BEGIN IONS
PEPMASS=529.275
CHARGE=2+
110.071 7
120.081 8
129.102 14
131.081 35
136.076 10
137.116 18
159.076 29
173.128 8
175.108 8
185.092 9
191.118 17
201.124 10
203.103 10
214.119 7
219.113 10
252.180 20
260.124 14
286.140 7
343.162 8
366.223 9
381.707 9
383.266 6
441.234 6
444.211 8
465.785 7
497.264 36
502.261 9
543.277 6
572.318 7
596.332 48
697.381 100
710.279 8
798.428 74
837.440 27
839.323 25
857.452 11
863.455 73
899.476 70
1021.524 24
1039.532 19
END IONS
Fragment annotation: [(697.381, "y6"), (798.428, "y7"), (899.476, "y8"), (596.332, "y5"), (497.264, "y4"), (131.081, "a2"), (159.076, "b2"), (252.180, "y2"), (137.116, "y1-H2O"), (260.124, "b3"), (201.124, "int(TV)"), (203.103, "int(TT)"), (366.223, "y3"), (185.092, "int(TT-H2O)"), (343.162, "b4-H2O"), (444.211, "b5-H2O"), (175.108, "int(TT-CO)"), (173.128, "int(TV-CO)"), (441.234, "y8-H2O^2"), (543.277, "b6-H2O")]
Candidate peptides:
1. SATTTVMNPK(+8.01) (0.99)
PTMs: a heavy SILAC label on K10
Elemental formula: C37[13C]6H76N10[15N]2O16S
Theoretical neutral mass: 1056.5365 Da
Matched intensity: 63%
Species: Homo sapiens
Order taken from the database: S1-A2, P9-K10

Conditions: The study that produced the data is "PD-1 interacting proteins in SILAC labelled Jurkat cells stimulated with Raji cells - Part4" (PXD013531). The sample was obtained from Homo sapiens. Experimental condition: strain: Jurkat T cells with heavy-labelled Raji B cells; material: PD-1-OST affinity-purified complexes from cell lysate; extract: Strep-Tactin affinity purification. The proteins had been digested by trypsin. Acquired on Orbitrap Fusion Lumos. Fragment m/z values are singly charged equivalents where a charge could be assigned, and as recorded otherwise.